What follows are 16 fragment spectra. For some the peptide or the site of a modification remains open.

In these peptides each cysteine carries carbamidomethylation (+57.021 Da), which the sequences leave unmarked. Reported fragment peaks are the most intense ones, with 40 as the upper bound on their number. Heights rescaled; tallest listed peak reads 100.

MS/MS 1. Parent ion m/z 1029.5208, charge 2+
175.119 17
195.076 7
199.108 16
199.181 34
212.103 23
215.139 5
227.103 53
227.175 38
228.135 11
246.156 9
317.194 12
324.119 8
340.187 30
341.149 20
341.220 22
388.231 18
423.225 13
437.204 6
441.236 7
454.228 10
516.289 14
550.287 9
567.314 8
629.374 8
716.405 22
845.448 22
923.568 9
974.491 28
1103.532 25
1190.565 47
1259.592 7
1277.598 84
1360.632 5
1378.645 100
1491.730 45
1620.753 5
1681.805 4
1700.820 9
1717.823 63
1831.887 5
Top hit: ILNPELTSSEEESLQAAAR
Posterior probability: 99%
Peaks accounted for:
175.119 17 y1
195.076 7 none
199.108 16 int. PE-CO
199.181 34 a2
212.103 23 int. NP
215.139 5 int. LT
227.103 53 int. PE
227.175 38 b2
228.135 11 int. LN
246.156 9 y2
317.194 12 y3
324.119 8 none
340.187 30 int. PEL
341.149 20 none
341.220 22 b3
388.231 18 y4
423.225 13 none
437.204 6 none
441.236 7 int. PELT
454.228 10 int. LNPE
516.289 14 y5
550.287 9 b5-NH3
567.314 8 b5
629.374 8 y6
716.405 22 y7
845.448 22 y8
923.568 9 none
974.491 28 y9
1103.532 25 y10
1190.565 47 y11
1259.592 7 y12-H2O
1277.598 84 y12
1360.632 5 y13-H2O
1378.645 100 y13
1491.730 45 y14
1620.753 5 none
1681.805 4 none
1700.820 9 none
1717.823 63 y16
1831.887 5 none

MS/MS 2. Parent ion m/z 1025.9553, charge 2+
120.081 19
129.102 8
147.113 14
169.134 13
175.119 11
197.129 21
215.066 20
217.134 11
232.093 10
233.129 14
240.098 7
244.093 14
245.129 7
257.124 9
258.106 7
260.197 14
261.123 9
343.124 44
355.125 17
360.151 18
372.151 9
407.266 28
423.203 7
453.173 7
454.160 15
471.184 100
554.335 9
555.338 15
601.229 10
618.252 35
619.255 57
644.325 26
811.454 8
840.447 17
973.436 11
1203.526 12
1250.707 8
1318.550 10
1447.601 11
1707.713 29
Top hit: VPFPYEDTETSAFYNDR
Posterior probability: 90%
Peaks accounted for:
120.081 19 immonium F
129.102 8 none
147.113 14 none
169.134 13 a2
175.119 11 y1
197.129 21 b2
215.066 20 none
217.134 11 none
232.093 10 none
233.129 14 none
240.098 7 none
244.093 14 none
245.129 7 none
257.124 9 none
258.106 7 none
260.197 14 none
261.123 9 none
343.124 44 none
355.125 17 none
360.151 18 none
372.151 9 none
407.266 28 none
423.203 7 none
453.173 7 none
454.160 15 none
471.184 100 none
554.335 9 none
555.338 15 none
601.229 10 none
618.252 35 none
619.255 57 none
644.325 26 none
811.454 8 none
840.447 17 none
973.436 11 y8
1203.526 12 y10
1250.707 8 none
1318.550 10 y11
1447.601 11 y12
1707.713 29 y14

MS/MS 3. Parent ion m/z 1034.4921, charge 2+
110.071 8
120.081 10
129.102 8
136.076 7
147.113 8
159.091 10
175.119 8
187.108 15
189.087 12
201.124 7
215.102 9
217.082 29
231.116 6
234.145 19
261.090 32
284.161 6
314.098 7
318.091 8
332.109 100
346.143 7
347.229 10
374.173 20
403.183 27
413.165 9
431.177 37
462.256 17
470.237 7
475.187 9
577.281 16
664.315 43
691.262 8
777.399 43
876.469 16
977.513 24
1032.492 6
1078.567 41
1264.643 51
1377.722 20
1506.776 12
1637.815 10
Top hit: SEDVMELWTTVLSDDLSK
Posterior probability: 99%
Peaks accounted for:
110.071 8 none
120.081 10 none
129.102 8 y1-H2O
136.076 7 none
147.113 8 y1
159.091 10 immonium W
175.119 8 none
187.108 15 int. DV-CO
189.087 12 a2
201.124 7 int. TV
215.102 9 int. DV
217.082 29 b2
231.116 6 int. VM
234.145 19 y2
261.090 32 int. ME
284.161 6 none
314.098 7 b3-H2O
318.091 8 int. SDD
332.109 100 b3
346.143 7 int. DVM
347.229 10 y3
374.173 20 int. MEL
403.183 27 a4
413.165 9 b4-H2O
431.177 37 b4
462.256 17 y4
470.237 7 none
475.187 9 int. EDVM
577.281 16 y5
664.315 43 y6
691.262 8 b6
777.399 43 y7
876.469 16 y8
977.513 24 y9
1032.492 6 none
1078.567 41 y10
1264.643 51 y11
1377.722 20 y12
1506.776 12 y13
1637.815 10 y14

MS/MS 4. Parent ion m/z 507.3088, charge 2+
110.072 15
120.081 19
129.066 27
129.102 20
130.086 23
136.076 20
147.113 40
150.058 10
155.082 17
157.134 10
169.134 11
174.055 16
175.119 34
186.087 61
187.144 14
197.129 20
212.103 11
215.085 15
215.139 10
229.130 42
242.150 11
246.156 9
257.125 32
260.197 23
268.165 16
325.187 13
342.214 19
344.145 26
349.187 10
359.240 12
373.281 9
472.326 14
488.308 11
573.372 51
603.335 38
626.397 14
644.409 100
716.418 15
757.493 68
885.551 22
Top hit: GAGALATLLAR
Posterior probability: 99%
Peaks accounted for:
110.072 15 none
120.081 19 none
129.066 27 b2
129.102 20 none
130.086 23 none
136.076 20 none
147.113 40 none
150.058 10 none
155.082 17 none
157.134 10 none
169.134 11 none
174.055 16 none
175.119 34 y1
186.087 61 b3
187.144 14 int. TL-CO
197.129 20 int. TL-H2O
212.103 11 none
215.085 15 none
215.139 10 int. TL
229.130 42 y2-NH3
242.150 11 int. GAL
246.156 9 y2
257.125 32 b4
260.197 23 none
268.165 16 none
325.187 13 none
342.214 19 y3-NH3
344.145 26 none
349.187 10 none
359.240 12 y3
373.281 9 none
472.326 14 y4
488.308 11 none
573.372 51 y5
603.335 38 none
626.397 14 y6-H2O
644.409 100 y6
716.418 15 none
757.493 68 y7
885.551 22 y9

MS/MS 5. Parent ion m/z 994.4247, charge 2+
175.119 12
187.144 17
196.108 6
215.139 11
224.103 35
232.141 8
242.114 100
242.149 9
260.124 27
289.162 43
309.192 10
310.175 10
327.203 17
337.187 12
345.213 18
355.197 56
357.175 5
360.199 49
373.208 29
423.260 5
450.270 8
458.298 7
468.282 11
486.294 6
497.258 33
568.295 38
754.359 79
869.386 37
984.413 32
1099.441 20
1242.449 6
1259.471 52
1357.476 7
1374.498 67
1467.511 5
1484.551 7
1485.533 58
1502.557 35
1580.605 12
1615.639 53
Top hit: GTTILQDCDDDGEAHAGGR
Posterior probability: 99%
Peaks accounted for:
175.119 12 y1
187.144 17 int. TI-CO
196.108 6 none
215.139 11 int. TI
224.103 35 none
232.141 8 y2
242.114 100 b3-H2O
242.149 9 int. LQ
260.124 27 b3
289.162 43 y3
309.192 10 none
310.175 10 none
327.203 17 none
337.187 12 none
345.213 18 a4
355.197 56 b4-H2O
357.175 5 int. LQD
360.199 49 y4
373.208 29 b4
423.260 5 none
450.270 8 none
458.298 7 a5
468.282 11 b5-H2O
486.294 6 b5
497.258 33 y5
568.295 38 y6
754.359 79 y8
869.386 37 y9
984.413 32 y10
1099.441 20 y11
1242.449 6 y12-NH3
1259.471 52 y12
1357.476 7 y13-NH3
1374.498 67 y13
1467.511 5 none
1484.551 7 y14-H2O
1485.533 58 y14-NH3
1502.557 35 y14
1580.605 12 none
1615.639 53 y15

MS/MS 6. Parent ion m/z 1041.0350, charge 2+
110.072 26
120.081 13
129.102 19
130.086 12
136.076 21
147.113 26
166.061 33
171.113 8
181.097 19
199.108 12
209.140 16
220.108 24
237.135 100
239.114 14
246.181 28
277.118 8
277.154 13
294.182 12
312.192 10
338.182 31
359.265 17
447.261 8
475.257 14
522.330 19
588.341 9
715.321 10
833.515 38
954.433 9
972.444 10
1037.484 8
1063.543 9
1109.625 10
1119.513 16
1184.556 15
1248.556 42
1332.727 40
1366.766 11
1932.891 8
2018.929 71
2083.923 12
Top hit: VHTTM(ox)EGSLFEPTLYIVK
Posterior probability: 50%
Other contenders: VHTTM(ox)EGSLFEPTLYLVK (prob. 50%)
Peaks accounted for (first sequence):
110.072 26 immonium H
120.081 13 immonium F
129.102 19 y1-H2O
130.086 12 y1-NH3
136.076 21 immonium Y
147.113 26 y1
166.061 33 none
171.113 8 int. PT-CO
181.097 19 int. PT-H2O
199.108 12 int. PT
209.140 16 a2
220.108 24 none
237.135 100 b2
239.114 14 int. HT
246.181 28 y2
277.118 8 int. FE
277.154 13 int. LY
294.182 12 int. PTL-H2O
312.192 10 int. PTL
338.182 31 b3
359.265 17 y3
447.261 8 none
475.257 14 int. PTLY
522.330 19 y4
588.341 9 int. PTLYI
715.321 10 none
833.515 38 y7
954.433 9 b9-H2O
972.444 10 b9
1037.484 8 none
1063.543 9 none
1109.625 10 y9
1119.513 16 b10
1184.556 15 b11-CH4SO
1248.556 42 b11
1332.727 40 none
1366.766 11 y12
1932.891 8 none
2018.929 71 none
2083.923 12 none

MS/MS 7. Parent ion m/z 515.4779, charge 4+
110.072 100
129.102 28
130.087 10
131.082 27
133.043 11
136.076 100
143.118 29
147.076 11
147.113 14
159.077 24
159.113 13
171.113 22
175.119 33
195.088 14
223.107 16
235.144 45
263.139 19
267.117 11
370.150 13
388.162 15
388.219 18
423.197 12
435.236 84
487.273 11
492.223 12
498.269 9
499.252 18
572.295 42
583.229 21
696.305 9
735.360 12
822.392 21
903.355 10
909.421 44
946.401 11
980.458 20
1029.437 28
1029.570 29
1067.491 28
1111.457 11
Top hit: SYHGSSSGGTASASSYHPYR
Posterior probability: 90%
Peaks accounted for:
110.072 100 immonium H
129.102 28 none
130.087 10 none
131.082 27 int. GT-CO
133.043 11 none
136.076 100 immonium Y
143.118 29 none
147.076 11 none
147.113 14 none
159.077 24 int. GT
159.113 13 none
171.113 22 none
175.119 33 y1
195.088 14 int. HG
223.107 16 a2
235.144 45 none
263.139 19 none
267.117 11 none
370.150 13 b3-H2O
388.162 15 b3
388.219 18 none
423.197 12 none
435.236 84 y3
487.273 11 none
492.223 12 none
498.269 9 none
499.252 18 none
572.295 42 y4
583.229 21 none
696.305 9 none
735.360 12 y5
822.392 21 y6
903.355 10 b10-H2O
909.421 44 y7
946.401 11 none
980.458 20 y8
1029.437 28 none
1029.570 29 none
1067.491 28 y9
1111.457 11 none

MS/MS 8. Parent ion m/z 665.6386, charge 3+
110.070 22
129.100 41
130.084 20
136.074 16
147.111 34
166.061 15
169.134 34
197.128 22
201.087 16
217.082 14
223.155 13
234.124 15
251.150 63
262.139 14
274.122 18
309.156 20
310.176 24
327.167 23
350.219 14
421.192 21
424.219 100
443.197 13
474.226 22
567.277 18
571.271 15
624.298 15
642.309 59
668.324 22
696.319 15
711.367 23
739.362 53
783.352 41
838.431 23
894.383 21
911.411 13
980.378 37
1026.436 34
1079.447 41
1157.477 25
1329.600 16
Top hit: TDKEPAPVMDQSEEQYK
Posterior probability: 99%
Peaks accounted for:
110.070 22 none
129.100 41 none
130.084 20 y1-NH3
136.074 16 immonium Y
147.111 34 y1
166.061 15 none
169.134 34 int. PV-CO
197.128 22 int. PV
201.087 16 none
217.082 14 b2
223.155 13 none
234.124 15 none
251.150 63 none
262.139 14 none
274.122 18 none
309.156 20 none
310.176 24 y2
327.167 23 b3-H2O
350.219 14 none
421.192 21 none
424.219 100 none
443.197 13 int. PVMD
474.226 22 none
567.277 18 y4
571.271 15 b5
624.298 15 b6-H2O
642.309 59 b6
668.324 22 none
696.319 15 y5
711.367 23 a7
739.362 53 b7
783.352 41 y6
838.431 23 b8
894.383 21 y7-NH3
911.411 13 y7
980.378 37 none
1026.436 34 y8
1079.447 41 none
1157.477 25 y9
1329.600 16 none

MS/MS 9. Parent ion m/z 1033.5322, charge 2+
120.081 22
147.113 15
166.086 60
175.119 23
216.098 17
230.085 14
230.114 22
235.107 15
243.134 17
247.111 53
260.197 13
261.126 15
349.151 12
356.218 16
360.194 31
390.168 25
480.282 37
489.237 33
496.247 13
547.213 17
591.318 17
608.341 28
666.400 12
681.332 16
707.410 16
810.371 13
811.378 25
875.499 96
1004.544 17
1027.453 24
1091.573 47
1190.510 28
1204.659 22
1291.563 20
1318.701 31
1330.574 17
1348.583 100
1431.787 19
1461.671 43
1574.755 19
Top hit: FSSQNALNLSEPAVQGYLK
Posterior probability: 99%
Peaks accounted for:
120.081 22 immonium F
147.113 15 y1
166.086 60 none
175.119 23 none
216.098 17 none
230.085 14 none
230.114 22 none
235.107 15 b2
243.134 17 none
247.111 53 none
260.197 13 y2
261.126 15 none
349.151 12 int. QGY
356.218 16 none
360.194 31 none
390.168 25 none
480.282 37 y4
489.237 33 none
496.247 13 none
547.213 17 b5-NH3
591.318 17 y5-NH3
608.341 28 y5
666.400 12 none
681.332 16 none
707.410 16 y6
810.371 13 none
811.378 25 none
875.499 96 y8
1004.544 17 y9
1027.453 24 none
1091.573 47 y10
1190.510 28 none
1204.659 22 y11
1291.563 20 none
1318.701 31 y12
1330.574 17 none
1348.583 100 none
1431.787 19 y13
1461.671 43 none
1574.755 19 none

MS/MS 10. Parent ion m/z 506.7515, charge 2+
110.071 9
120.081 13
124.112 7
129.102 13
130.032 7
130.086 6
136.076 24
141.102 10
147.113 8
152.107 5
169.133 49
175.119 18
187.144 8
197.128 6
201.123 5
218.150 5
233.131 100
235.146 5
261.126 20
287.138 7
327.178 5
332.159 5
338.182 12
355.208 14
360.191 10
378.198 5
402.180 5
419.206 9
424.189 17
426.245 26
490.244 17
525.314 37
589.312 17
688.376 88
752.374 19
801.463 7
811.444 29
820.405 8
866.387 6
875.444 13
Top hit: M(ox)IYVAPM(ox)R
Posterior probability: 99%
Peaks accounted for:
110.071 9 none
120.081 13 none
124.112 7 none
129.102 13 none
130.032 7 none
130.086 6 none
136.076 24 immonium Y
141.102 10 none
147.113 8 none
152.107 5 none
169.133 49 none
175.119 18 y1
187.144 8 none
197.128 6 b2-CH4SO
201.123 5 none
218.150 5 none
233.131 100 a2
235.146 5 none
261.126 20 b2
287.138 7 none
327.178 5 none
332.159 5 none
338.182 12 none
355.208 14 y3-CH4SO
360.191 10 b3-CH4SO
378.198 5 none
402.180 5 y3-NH3
419.206 9 y3
424.189 17 b3
426.245 26 y4-CH4SO
490.244 17 y4
525.314 37 y5-CH4SO
589.312 17 y5
688.376 88 y6-CH4SO
752.374 19 y6
801.463 7 y7-CH4SO
811.444 29 none
820.405 8 none
866.387 6 none
875.444 13 none

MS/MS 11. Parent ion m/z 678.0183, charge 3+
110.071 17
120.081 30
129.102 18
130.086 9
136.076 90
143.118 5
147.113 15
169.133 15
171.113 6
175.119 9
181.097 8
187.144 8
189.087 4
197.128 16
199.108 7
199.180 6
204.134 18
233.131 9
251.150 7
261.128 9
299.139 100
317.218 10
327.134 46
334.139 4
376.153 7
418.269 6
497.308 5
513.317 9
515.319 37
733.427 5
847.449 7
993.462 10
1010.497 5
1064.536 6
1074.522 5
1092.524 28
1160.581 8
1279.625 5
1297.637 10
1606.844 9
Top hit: YYVPVLHTEDGSGVPTIGK
Posterior probability: 99%
Peaks accounted for:
110.071 17 immonium H
120.081 30 none
129.102 18 y1-H2O
130.086 9 y1-NH3
136.076 90 immonium Y
143.118 5 int. IG-CO
147.113 15 y1
169.133 15 int. VP-CO
171.113 6 int. IG
175.119 9 none
181.097 8 int. PT-H2O
187.144 8 none
189.087 4 none
197.128 16 int. VP
199.108 7 int. PT
199.180 6 none
204.134 18 y2
233.131 9 none
251.150 7 int. LH
261.128 9 none
299.139 100 a2
317.218 10 y3
327.134 46 b2
334.139 4 none
376.153 7 none
418.269 6 y4
497.308 5 y5-H2O
513.317 9 none
515.319 37 y5
733.427 5 none
847.449 7 none
993.462 10 none
1010.497 5 none
1064.536 6 none
1074.522 5 none
1092.524 28 none
1160.581 8 y12
1279.625 5 y13-H2O
1297.637 10 y13
1606.844 9 y16

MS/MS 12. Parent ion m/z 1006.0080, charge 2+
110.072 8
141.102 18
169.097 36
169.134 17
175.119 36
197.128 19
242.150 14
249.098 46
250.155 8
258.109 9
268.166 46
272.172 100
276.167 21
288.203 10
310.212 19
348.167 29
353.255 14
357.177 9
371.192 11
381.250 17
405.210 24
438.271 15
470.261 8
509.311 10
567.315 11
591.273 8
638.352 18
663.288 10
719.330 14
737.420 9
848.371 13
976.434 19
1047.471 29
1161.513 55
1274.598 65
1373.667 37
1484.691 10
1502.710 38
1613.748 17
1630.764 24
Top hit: APVLQEVLNAQEQADETR
Posterior probability: 99%
Peaks accounted for:
110.072 8 none
141.102 18 a2
169.097 36 b2
169.134 17 int. PV-CO
175.119 36 y1
197.128 19 int. PV
242.150 14 int. LQ
249.098 46 none
250.155 8 b3-H2O
258.109 9 int. QE
268.166 46 b3
272.172 100 none
276.167 21 y2
288.203 10 none
310.212 19 int. PVL
348.167 29 none
353.255 14 a4
357.177 9 int. QEV
371.192 11 int. LQE
381.250 17 b4
405.210 24 y3
438.271 15 int. PVLQ
470.261 8 int. VLQE
509.311 10 b5
567.315 11 int. PVLQE
591.273 8 y5
638.352 18 b6
663.288 10 none
719.330 14 y6
737.420 9 b7
848.371 13 y7
976.434 19 y8
1047.471 29 y9
1161.513 55 y10
1274.598 65 y11
1373.667 37 y12
1484.691 10 y13-H2O
1502.710 38 y13
1613.748 17 y14-NH3
1630.764 24 y14

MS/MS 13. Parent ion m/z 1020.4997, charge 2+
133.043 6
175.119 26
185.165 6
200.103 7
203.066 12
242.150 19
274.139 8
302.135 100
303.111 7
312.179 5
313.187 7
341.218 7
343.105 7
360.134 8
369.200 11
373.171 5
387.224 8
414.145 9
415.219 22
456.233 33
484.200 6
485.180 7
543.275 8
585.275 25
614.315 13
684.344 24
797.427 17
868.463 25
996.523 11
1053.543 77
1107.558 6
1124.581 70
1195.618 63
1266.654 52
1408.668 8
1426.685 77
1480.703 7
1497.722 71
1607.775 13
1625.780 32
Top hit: SDVIQACAAAGQALVESGHR
Posterior probability: 99%
Peaks accounted for:
133.043 6 immonium C(cam)
175.119 26 y1
185.165 6 none
200.103 7 int. QA
203.066 12 b2
242.150 19 int. IQ
274.139 8 a3
302.135 100 b3
303.111 7 int. ACA
312.179 5 y2
313.187 7 int. IQA
341.218 7 int. VIQ
343.105 7 none
360.134 8 int. QAC
369.200 11 y3
373.171 5 int. VESG
387.224 8 a4
414.145 9 none
415.219 22 b4
456.233 33 y4
484.200 6 none
485.180 7 none
543.275 8 b5
585.275 25 y5
614.315 13 b6
684.344 24 y6
797.427 17 y7
868.463 25 y8
996.523 11 y9
1053.543 77 y10
1107.558 6 y11-NH3
1124.581 70 y11
1195.618 63 y12
1266.654 52 y13
1408.668 8 y14-H2O
1426.685 77 y14
1480.703 7 y15-NH3
1497.722 71 y15
1607.775 13 y16-H2O
1625.780 32 y16

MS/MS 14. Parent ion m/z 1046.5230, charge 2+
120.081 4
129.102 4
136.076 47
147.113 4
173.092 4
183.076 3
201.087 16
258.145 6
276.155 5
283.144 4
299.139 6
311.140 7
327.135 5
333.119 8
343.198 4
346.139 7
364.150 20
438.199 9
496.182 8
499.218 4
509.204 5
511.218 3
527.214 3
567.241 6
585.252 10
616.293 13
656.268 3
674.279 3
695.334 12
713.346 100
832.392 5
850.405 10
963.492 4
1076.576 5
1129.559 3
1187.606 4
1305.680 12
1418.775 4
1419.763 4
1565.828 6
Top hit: EAYYFLTQLLHPPQDEK
Posterior probability: 99%
Peaks accounted for:
120.081 4 immonium F
129.102 4 y1-H2O
136.076 47 immonium Y
147.113 4 y1
173.092 4 a2
183.076 3 b2-H2O
201.087 16 b2
258.145 6 y2-H2O
276.155 5 y2
283.144 4 int. YF-CO
299.139 6 int. YY-CO
311.140 7 int. YF
327.135 5 int. YY
333.119 8 none
343.198 4 int. LTQ
346.139 7 b3-H2O
364.150 20 b3
438.199 9 int. PPQD
496.182 8 none
499.218 4 a4
509.204 5 b4-H2O
511.218 3 none
527.214 3 b4
567.241 6 int. PPQDE
585.252 10 none
616.293 13 y5
656.268 3 b5-H2O
674.279 3 b5
695.334 12 y6-H2O
713.346 100 y6
832.392 5 y7-H2O
850.405 10 y7
963.492 4 y8
1076.576 5 y9
1129.559 3 b9
1187.606 4 y10-NH3
1305.680 12 y11
1418.775 4 y12
1419.763 4 none
1565.828 6 y13

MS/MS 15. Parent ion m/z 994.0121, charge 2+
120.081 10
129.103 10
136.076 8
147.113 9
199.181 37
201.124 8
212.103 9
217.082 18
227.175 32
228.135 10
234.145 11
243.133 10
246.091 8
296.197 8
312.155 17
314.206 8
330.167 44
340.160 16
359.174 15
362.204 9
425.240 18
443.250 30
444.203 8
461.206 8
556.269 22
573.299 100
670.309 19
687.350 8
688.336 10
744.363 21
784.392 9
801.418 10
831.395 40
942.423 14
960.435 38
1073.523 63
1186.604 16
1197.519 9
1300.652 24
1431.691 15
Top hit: ILSELMNIIESGNPNQSK
Posterior probability: 99%
Peaks accounted for:
120.081 10 none
129.103 10 y1-H2O
136.076 8 none
147.113 9 y1
199.181 37 a2
201.124 8 int. LS
212.103 9 int. NP
217.082 18 int. SE
227.175 32 b2
228.135 10 int. NI
234.145 11 y2
243.133 10 int. EL
246.091 8 int. MN
296.197 8 b3-H2O
312.155 17 int. LSE-H2O
314.206 8 b3
330.167 44 int. LSE
340.160 16 int. PNQ
359.174 15 int. LMN
362.204 9 y3
425.240 18 b4-H2O
443.250 30 b4
444.203 8 none
461.206 8 int. SELM
556.269 22 y5-NH3
573.299 100 y5
670.309 19 y6-NH3
687.350 8 none
688.336 10 none
744.363 21 y7
784.392 9 b7-NH3
801.418 10 b7
831.395 40 y8
942.423 14 y9-H2O
960.435 38 y9
1073.523 63 y10
1186.604 16 y11
1197.519 9 none
1300.652 24 y12
1431.691 15 y13

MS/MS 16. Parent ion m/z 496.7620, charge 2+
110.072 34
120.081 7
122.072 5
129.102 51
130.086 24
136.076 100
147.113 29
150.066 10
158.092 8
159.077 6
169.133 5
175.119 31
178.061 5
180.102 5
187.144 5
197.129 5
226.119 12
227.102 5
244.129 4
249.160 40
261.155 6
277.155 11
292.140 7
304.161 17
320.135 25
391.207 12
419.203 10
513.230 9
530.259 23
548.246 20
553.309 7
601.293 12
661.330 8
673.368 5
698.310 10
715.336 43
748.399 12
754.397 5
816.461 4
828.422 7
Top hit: (pyro)-QAHVELANK
Posterior probability: 99%
Peaks accounted for:
110.072 34 immonium H
120.081 7 none
122.072 5 none
129.102 51 y1-H2O
130.086 24 y1-NH3
136.076 100 none
147.113 29 y1
150.066 10 none
158.092 8 none
159.077 6 none
169.133 5 none
175.119 31 none
178.061 5 none
180.102 5 none
187.144 5 none
197.129 5 none
226.119 12 none
227.102 5 none
244.129 4 y2-NH3
249.160 40 none
261.155 6 y2
277.155 11 none
292.140 7 a3
304.161 17 none
320.135 25 b3
391.207 12 a4
419.203 10 b4
513.230 9 none
530.259 23 none
548.246 20 b5
553.309 7 none
601.293 12 none
661.330 8 b6
673.368 5 none
698.310 10 none
715.336 43 b7-NH3
748.399 12 none
754.397 5 none
816.461 4 none
828.422 7 none

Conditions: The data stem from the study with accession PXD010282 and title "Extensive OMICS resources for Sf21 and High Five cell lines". Species listed for the study: Spodoptera frugiperda and Trichoplusia ni. Proteogenomic resource study building genome assemblies and gene predictions for the insect cell lines Sf21 (Spodoptera frugiperda) and High Five (Trichoplusia ni). Deep proteomes of each cell line were acquired to validate predicted genes; there is no experimental treatment. The protease used was trypsin. Charge deconvolution was applied to those fragments whose charge was readable.